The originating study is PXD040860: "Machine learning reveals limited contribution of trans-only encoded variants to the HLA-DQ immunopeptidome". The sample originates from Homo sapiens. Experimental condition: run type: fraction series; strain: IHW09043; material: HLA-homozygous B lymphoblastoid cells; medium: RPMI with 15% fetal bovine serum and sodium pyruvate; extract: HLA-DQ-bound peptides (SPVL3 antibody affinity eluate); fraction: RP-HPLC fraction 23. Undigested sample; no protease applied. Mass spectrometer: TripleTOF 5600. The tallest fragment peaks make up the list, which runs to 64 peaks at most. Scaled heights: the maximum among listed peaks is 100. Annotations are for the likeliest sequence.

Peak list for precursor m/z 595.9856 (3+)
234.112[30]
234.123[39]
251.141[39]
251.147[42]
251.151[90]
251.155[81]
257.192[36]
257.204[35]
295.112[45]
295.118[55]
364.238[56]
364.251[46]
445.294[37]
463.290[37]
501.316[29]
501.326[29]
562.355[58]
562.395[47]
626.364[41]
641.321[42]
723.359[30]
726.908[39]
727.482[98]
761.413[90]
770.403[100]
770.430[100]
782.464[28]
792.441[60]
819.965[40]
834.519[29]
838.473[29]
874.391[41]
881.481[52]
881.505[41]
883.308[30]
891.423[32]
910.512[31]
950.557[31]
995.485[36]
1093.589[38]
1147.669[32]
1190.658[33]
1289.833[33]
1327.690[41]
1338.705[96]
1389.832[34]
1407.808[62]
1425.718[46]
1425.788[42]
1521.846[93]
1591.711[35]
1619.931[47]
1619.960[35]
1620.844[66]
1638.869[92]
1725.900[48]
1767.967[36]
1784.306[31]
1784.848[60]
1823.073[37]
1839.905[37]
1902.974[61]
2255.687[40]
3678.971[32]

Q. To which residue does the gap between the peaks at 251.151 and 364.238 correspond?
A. Observed 113.087, residue mass 113.084, matched to leucine or isoleucine (L/I).

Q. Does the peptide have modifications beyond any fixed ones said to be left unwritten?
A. Yes. The peptide carries the following: oxidation on M7.

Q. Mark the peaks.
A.
- b2, 251.15
- b3, 364.24
- b4, 463.29
- b5, 562.36
- b8, 881.48
- b12, 1338.71
- b13++, 726.91
- b14++, 770.40
- b15, 1638.87
- b15++, 819.97
- b4-H2O, 445.29
- b7-H2O, 792.44
- b14-H2O, 1521.85
- b14-H2O++, 761.41
- b15-H2O, 1620.84

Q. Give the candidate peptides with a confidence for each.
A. IHIVVTM(+15.99)AKSLENSVE (0.99)

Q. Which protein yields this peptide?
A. Signaling lymphocytic activation molecule (SLAMF1, Q13291), residues 60 to 75.

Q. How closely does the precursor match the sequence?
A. Theoretical m/z = 595.9854, thus error = +0.4 ppm.